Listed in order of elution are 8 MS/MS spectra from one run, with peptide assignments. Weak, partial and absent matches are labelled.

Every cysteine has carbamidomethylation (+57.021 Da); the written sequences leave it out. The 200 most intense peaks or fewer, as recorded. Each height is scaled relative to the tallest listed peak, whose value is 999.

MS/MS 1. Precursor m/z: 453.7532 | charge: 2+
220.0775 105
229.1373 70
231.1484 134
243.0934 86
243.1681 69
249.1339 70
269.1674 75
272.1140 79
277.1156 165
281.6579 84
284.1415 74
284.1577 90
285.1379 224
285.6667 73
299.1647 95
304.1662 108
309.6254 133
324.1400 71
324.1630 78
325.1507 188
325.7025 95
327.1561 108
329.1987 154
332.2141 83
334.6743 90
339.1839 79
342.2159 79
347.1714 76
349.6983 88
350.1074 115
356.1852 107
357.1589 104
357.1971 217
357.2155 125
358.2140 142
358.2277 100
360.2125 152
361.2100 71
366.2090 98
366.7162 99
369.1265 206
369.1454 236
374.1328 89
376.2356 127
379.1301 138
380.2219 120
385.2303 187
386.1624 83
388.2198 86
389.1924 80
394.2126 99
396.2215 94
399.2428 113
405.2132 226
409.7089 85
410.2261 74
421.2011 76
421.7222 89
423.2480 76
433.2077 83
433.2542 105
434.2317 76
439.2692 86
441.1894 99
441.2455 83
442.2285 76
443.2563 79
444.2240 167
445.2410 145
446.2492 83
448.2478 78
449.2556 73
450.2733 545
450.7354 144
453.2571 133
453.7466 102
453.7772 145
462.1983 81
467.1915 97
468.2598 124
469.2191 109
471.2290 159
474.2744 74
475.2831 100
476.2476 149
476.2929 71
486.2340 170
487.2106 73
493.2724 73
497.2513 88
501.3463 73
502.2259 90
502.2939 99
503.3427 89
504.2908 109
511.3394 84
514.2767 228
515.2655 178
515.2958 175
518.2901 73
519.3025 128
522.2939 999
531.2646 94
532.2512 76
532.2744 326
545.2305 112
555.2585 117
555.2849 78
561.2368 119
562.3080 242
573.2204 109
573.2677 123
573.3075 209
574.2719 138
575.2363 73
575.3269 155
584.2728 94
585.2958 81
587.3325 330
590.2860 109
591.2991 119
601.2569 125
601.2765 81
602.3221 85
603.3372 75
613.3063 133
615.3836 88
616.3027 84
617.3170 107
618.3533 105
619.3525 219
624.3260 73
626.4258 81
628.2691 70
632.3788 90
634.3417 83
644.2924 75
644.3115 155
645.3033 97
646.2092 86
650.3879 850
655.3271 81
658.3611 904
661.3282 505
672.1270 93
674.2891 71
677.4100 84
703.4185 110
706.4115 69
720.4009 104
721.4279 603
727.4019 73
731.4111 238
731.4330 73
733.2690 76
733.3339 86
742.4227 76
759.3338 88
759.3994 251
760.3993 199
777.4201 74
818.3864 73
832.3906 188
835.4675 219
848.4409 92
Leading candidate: ANAKFEVK
ID confidence: 0.85
Close rivals: none close
Error: -5.8 ppm
From protein: Large ribosomal subunit protein uL10 (rplJ, P0A7J5)
Taxon: Escherichia coli
Peak labels: 325.7025 y5^2 | 357.2155 y3-H2O | 361.2100 y6^2 | 405.2132 KFE internal | 445.2410 precursor-NH3^2 | 476.2476 AKFE internal | 504.2908 y4-H2O | 514.2767 b5-H2O | 515.2655 b5-NH3 | 522.2939 y4 | 632.3788 y5-H2O | 644.3115 b6-NH3 | 650.3879 y5 | 661.3282 b6 | 703.4185 y6-H2O | 721.4279 y6 | 835.4675 y7

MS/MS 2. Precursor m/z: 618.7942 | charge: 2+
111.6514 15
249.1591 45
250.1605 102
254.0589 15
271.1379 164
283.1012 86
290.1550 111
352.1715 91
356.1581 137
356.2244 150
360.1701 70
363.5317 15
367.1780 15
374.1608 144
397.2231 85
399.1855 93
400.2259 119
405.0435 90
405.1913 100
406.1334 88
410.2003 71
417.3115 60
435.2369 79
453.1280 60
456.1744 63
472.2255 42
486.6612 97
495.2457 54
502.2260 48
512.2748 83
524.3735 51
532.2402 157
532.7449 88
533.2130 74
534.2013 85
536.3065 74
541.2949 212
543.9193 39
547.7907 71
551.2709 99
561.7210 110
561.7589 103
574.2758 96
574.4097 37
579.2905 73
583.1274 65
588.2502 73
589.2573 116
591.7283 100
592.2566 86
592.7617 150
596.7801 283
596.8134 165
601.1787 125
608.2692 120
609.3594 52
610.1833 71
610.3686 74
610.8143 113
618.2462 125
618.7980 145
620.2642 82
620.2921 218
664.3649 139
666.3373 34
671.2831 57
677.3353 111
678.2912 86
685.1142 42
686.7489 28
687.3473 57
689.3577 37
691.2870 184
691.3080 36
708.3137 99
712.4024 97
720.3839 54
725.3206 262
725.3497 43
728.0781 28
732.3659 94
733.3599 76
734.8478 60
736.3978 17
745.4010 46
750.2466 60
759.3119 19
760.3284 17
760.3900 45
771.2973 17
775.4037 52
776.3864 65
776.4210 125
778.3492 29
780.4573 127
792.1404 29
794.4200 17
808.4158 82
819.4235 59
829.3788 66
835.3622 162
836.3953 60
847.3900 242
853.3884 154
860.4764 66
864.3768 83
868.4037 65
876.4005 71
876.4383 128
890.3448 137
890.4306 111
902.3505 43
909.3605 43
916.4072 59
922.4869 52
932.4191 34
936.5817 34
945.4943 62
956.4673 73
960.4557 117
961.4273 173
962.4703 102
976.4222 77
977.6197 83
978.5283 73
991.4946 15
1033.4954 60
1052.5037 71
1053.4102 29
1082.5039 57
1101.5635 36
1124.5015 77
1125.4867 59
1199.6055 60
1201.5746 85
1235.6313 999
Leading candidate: FEEAVDRNEK
ID confidence: 0.25
Close rivals: none close
Peak labels: 472.2255 b8-H2O^2 | 618.7980 precursor^2 | 691.2870 b6 | 760.3900 y6 | 829.3788 b7-H2O | 847.3900 b7 | 960.4557 y8 | 961.4273 b8

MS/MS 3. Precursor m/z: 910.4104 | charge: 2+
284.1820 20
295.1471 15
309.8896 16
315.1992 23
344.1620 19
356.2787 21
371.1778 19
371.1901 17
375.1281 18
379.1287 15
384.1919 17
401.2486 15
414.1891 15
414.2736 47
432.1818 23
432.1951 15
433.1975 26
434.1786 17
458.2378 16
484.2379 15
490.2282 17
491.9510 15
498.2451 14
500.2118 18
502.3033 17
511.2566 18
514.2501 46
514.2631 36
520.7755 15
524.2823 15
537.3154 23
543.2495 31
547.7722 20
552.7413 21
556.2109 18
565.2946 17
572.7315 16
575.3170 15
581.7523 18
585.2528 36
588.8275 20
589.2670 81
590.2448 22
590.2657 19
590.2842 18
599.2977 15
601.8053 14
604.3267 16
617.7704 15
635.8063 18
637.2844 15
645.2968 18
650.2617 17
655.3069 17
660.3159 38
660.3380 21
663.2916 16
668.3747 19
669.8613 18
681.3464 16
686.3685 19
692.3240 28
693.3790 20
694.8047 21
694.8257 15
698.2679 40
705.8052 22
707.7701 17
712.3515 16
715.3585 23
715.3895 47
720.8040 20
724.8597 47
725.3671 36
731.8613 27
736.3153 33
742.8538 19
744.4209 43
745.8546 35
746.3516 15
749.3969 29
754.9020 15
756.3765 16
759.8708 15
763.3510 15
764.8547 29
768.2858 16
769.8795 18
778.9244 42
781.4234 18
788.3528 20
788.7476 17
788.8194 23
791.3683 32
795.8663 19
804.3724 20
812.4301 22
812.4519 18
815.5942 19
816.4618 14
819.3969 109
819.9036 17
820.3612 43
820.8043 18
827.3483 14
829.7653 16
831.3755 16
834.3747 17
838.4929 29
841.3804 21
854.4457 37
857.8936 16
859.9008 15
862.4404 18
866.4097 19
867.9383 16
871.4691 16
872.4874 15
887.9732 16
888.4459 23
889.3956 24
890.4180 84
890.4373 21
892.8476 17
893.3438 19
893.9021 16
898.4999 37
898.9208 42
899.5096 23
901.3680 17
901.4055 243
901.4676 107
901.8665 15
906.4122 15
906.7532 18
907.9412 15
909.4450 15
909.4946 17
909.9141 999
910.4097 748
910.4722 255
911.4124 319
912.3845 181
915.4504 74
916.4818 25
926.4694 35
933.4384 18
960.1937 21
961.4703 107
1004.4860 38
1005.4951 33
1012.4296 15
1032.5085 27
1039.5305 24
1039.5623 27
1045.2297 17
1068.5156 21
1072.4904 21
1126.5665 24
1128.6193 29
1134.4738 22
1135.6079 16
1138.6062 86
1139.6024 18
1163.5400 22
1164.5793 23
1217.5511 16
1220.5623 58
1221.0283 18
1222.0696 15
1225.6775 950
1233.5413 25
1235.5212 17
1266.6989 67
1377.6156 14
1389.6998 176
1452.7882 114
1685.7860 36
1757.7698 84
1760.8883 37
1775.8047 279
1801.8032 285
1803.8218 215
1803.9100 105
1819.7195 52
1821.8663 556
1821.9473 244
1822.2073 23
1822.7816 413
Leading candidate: unassigned

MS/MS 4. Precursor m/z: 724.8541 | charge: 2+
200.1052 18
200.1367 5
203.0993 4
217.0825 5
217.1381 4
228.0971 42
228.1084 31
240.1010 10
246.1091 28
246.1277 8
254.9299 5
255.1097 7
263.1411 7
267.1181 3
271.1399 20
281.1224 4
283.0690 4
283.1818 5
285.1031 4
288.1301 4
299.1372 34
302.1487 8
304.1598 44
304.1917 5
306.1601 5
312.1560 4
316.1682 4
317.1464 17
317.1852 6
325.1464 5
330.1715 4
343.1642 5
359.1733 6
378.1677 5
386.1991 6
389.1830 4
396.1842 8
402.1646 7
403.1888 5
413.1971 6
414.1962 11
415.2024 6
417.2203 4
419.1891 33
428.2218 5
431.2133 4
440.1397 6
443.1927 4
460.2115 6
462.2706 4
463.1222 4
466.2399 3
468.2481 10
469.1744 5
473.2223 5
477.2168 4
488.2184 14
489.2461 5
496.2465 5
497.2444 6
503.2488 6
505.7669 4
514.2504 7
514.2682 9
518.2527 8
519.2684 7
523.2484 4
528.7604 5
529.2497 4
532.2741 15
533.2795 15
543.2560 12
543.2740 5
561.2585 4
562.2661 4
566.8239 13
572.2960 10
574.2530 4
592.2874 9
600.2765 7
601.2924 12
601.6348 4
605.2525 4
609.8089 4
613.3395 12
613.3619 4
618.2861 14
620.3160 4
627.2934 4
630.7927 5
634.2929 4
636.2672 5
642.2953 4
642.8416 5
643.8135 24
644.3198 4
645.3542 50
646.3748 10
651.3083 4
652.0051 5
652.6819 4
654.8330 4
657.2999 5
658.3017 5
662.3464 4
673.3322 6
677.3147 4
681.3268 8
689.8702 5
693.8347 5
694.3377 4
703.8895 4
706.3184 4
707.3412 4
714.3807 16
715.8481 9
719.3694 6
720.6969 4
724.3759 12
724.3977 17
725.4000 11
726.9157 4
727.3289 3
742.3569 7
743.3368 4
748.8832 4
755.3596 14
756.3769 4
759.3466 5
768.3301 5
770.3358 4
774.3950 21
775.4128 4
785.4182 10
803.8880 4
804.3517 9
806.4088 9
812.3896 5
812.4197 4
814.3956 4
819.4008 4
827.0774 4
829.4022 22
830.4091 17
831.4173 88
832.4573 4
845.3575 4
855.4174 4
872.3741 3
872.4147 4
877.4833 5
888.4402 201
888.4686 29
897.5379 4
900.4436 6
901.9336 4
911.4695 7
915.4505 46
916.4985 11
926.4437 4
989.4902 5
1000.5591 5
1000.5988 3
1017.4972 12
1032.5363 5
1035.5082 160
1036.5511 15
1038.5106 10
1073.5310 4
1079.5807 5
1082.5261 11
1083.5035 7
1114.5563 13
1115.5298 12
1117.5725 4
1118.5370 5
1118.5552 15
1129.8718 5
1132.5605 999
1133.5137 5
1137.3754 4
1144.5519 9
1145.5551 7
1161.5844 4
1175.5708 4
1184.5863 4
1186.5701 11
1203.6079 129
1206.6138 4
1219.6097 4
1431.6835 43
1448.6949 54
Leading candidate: no peptide assigned

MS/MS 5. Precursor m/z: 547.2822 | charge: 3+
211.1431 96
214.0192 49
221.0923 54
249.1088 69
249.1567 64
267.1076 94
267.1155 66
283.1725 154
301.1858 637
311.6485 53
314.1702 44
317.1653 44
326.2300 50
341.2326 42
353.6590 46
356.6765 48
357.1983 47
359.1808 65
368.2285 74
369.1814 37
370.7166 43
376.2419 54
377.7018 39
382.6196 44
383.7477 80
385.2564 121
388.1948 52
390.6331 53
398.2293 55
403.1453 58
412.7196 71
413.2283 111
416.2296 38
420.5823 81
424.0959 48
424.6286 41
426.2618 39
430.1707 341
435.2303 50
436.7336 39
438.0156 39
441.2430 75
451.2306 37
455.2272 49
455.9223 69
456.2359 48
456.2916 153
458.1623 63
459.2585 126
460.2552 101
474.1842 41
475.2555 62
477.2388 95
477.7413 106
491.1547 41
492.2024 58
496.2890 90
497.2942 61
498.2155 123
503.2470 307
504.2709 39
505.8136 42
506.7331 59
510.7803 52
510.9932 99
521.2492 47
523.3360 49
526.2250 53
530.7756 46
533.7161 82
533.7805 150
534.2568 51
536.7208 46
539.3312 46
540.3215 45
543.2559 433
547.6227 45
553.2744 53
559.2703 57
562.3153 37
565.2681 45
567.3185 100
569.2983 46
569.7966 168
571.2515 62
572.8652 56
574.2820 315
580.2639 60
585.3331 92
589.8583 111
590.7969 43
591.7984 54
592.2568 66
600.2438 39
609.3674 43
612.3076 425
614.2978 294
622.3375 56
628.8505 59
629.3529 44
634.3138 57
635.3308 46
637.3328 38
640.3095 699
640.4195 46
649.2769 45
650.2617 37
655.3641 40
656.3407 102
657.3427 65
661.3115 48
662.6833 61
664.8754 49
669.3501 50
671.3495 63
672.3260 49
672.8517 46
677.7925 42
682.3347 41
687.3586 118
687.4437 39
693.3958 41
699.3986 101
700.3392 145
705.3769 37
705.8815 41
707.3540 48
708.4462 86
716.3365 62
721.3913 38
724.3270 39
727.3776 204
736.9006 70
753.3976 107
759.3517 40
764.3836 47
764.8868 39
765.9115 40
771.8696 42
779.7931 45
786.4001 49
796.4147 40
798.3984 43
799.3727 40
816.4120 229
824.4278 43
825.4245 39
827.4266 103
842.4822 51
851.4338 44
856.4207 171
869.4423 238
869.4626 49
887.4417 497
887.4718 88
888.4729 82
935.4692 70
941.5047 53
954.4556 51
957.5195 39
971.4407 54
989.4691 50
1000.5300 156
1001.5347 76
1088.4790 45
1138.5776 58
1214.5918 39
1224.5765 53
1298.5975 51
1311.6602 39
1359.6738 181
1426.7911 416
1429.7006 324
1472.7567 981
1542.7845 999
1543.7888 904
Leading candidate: unidentified

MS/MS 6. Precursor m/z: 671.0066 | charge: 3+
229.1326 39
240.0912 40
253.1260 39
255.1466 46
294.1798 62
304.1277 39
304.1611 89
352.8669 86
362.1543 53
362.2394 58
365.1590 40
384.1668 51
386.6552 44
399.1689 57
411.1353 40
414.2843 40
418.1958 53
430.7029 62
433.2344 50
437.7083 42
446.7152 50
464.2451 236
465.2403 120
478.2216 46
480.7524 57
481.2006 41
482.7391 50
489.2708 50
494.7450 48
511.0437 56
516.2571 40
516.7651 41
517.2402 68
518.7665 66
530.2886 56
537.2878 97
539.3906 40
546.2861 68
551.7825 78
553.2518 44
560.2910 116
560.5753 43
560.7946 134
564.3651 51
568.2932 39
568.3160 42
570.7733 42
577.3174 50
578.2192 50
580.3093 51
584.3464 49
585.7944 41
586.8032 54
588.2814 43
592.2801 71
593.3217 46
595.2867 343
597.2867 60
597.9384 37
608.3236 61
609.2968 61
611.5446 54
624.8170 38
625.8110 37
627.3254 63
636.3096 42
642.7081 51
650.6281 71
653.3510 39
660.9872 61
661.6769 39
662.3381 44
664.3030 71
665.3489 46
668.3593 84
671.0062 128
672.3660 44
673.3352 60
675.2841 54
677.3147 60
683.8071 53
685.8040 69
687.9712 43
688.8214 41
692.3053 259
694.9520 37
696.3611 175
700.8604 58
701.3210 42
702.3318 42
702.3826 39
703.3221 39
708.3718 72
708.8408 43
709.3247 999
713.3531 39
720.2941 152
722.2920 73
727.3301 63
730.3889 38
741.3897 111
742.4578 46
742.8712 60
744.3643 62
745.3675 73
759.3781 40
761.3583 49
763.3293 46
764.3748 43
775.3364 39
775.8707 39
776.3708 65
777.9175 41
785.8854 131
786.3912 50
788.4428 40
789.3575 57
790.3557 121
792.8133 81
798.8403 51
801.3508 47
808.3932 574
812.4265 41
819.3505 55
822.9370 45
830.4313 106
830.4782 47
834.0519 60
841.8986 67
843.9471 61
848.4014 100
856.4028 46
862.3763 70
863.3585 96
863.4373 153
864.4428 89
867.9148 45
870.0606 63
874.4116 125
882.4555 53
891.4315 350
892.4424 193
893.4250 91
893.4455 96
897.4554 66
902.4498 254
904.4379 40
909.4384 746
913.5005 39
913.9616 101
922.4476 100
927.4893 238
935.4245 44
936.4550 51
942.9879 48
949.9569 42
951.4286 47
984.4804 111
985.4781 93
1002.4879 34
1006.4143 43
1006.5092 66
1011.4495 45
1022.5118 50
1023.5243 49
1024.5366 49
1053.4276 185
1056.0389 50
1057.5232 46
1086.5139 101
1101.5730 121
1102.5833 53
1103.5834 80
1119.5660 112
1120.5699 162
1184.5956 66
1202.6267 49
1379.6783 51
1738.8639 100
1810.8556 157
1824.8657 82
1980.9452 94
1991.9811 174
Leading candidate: not identified
Some peaks fit a peptide that may have been co-isolated: AKPGQDFFPLTVNYQER (3+), giving 304.1611 y2 | 595.2867 y4 | 709.3247 y5 | 744.3643 b7 | 808.3932 y6 | 891.4315 b8 | 909.4384 y7 | 1101.5730 b10 | 1202.6267 b11

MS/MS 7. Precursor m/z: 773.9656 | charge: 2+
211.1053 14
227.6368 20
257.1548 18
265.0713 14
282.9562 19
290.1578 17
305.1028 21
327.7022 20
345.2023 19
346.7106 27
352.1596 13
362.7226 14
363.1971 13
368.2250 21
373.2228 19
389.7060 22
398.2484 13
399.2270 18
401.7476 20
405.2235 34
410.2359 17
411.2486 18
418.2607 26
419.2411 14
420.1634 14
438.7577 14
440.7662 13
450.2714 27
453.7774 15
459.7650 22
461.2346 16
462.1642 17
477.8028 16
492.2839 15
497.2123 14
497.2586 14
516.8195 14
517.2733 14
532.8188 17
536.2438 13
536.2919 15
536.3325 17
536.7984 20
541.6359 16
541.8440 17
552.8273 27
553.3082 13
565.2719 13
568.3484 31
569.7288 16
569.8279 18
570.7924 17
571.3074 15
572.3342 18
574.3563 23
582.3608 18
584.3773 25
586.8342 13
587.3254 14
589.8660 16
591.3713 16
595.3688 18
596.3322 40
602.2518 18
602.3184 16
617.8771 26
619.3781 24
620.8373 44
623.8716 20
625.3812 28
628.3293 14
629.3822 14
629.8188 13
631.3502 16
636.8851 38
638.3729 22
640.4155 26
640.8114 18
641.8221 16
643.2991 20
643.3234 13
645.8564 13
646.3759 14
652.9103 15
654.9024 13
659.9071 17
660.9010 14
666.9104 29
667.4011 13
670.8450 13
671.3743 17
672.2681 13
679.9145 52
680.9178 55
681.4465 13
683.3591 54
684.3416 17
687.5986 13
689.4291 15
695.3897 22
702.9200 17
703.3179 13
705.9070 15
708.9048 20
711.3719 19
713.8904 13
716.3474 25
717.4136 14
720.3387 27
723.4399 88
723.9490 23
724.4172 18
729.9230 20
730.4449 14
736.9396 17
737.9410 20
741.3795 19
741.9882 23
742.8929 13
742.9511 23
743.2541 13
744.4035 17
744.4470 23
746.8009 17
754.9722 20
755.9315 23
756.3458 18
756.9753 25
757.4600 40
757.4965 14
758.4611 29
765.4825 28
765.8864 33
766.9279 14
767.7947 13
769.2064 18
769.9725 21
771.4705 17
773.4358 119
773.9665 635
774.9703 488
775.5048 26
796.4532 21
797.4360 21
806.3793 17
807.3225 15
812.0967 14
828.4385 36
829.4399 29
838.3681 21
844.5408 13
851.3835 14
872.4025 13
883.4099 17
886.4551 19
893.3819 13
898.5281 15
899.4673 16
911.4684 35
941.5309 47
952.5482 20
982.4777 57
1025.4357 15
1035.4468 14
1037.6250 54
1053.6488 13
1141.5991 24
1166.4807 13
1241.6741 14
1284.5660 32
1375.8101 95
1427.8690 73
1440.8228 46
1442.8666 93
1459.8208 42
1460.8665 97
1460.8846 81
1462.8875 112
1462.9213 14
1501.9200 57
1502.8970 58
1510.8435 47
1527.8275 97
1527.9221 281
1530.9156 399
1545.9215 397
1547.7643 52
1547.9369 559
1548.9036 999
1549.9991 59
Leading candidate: unassigned

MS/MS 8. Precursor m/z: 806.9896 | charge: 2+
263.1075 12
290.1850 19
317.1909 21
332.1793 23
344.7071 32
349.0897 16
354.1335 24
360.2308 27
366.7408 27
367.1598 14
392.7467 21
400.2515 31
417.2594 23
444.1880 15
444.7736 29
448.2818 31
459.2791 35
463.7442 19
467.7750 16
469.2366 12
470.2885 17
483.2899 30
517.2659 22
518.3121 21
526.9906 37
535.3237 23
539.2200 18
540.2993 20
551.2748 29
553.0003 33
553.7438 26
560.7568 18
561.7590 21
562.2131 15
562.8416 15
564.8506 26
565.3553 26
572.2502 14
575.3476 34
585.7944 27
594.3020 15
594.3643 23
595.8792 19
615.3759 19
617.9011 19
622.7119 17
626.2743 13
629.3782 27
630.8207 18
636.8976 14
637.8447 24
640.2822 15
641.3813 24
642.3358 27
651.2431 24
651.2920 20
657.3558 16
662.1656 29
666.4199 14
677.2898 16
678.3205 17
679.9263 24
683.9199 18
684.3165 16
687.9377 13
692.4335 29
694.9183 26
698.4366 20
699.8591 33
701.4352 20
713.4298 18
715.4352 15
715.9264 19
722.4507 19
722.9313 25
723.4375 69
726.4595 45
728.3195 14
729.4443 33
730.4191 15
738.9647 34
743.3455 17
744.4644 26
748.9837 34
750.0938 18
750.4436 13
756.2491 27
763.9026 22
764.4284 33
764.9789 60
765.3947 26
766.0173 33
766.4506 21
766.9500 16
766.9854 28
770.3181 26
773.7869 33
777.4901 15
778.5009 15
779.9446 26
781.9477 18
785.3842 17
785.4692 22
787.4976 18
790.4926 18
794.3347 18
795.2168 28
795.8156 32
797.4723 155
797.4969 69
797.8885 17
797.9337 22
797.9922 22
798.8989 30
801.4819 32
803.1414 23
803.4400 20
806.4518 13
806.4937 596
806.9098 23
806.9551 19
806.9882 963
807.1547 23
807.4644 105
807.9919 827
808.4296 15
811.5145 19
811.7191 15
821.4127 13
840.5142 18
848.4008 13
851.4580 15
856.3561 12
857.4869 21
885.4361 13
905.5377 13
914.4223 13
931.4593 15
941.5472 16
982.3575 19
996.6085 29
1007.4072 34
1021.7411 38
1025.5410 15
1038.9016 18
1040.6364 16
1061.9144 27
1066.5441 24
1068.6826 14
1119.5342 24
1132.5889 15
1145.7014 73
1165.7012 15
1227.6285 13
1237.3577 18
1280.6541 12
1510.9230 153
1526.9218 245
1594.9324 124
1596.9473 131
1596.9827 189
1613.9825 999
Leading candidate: no peptide assigned

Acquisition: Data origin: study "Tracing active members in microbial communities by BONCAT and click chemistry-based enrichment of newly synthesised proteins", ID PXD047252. The study covers Saccharomyces cerevisiae and Escherichia coli str. K-12 substr. W3110. Conditions of this sample: extract: newly synthesised protein eluate (amino acid-blocked streptavidin beads). Proteins were digested with trypsin. Spectrometer: Bruker Daltonics timsTOF series.